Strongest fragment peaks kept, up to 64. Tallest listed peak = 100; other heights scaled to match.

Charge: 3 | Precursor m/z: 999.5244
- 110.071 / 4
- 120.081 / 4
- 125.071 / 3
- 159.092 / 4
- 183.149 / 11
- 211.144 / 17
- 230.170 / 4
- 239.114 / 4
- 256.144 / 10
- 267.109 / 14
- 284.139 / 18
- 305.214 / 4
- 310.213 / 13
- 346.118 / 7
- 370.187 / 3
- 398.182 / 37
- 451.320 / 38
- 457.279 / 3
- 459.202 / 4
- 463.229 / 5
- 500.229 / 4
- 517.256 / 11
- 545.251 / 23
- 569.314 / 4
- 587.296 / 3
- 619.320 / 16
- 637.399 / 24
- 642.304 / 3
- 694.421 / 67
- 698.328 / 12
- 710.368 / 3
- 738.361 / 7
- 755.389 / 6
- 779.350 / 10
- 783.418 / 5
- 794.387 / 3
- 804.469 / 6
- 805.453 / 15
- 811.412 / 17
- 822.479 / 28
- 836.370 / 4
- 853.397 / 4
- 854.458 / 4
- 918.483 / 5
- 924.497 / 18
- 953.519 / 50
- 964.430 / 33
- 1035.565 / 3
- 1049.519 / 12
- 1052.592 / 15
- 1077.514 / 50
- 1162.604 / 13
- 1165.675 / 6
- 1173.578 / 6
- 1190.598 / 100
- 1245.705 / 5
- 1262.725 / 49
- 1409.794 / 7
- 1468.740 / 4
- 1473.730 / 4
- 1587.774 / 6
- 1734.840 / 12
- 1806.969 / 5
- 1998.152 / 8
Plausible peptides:
* HEPVGVC[Carbamidomethyl]GQIIPWNFPLVMQGWK[TMTpro] (confidence 0.99)
Modifications: carbamidomethylation on C7 and a TMTpro tag on K23 | Calculated mass: 2995.5526 Da | Matched intensity: 87% | Bond coverage: 18 of 22 | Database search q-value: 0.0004 | From protein: Aldehyde dehydrogenase X, mitochondrial (Aldh1b1, Q66HF8) | Position in protein: 175-197 | Species: Rattus norvegicus | Neutral mass: 2995.551 Da | Order not fixed by the main ion series: H1-E2, P3-V4, G5-V6, P12-W13
Peak identities:
* 110.071 = Imm-H
* 120.081 = Imm-F
* 159.092 = Imm-W
* 183.149 = internal IP-CO
* 211.144 = internal IP
* 239.114 = a2
* 256.144 = internal PW-CO
* 267.109 = b2
* 284.139 = internal PW
* 305.214 = whole tag
* 310.213 = internal PLV
* 346.118 = internal C[Carbamidomethyl]GQ
* 398.182 = internal PWN
* 451.320 = y1
* 457.279 = internal FPLV
* 459.202 = internal C[Carbamidomethyl]GQI
* 463.229 = b4
* 545.251 = internal PWNF
* 569.314 = internal PLVMQ
* 587.296 = b11-NH3++
* 619.320 = b6
* 637.399 = y2
* 642.304 = internal PWNFP
* 694.421 = y3
* 755.389 = internal PWNFPL
* 779.350 = b7
* 794.387 = b14++
* 804.469 = y4-H2O
* 805.453 = y4-NH3
* 822.479 = y4
* 836.370 = b8
* 953.519 = y5
* 964.430 = b9
* 1035.565 = y6-NH3
* 1049.519 = a10
* 1052.592 = y6
* 1077.514 = b10
* 1162.604 = a11
* 1165.675 = y7
* 1173.578 = b11-NH3
* 1190.598 = b11
* 1245.705 = y8-NH3
* 1262.725 = y8
* 1409.794 = y9
* 1473.730 = b13
* 1587.774 = b14
* 1734.840 = b15
* 1806.969 = y12

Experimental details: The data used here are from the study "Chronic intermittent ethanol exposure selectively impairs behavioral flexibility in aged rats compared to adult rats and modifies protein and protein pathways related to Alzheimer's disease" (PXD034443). Species sampled: Rattus norvegicus. The protease used was trypsin. Acquisition instrument: Q Exactive HF.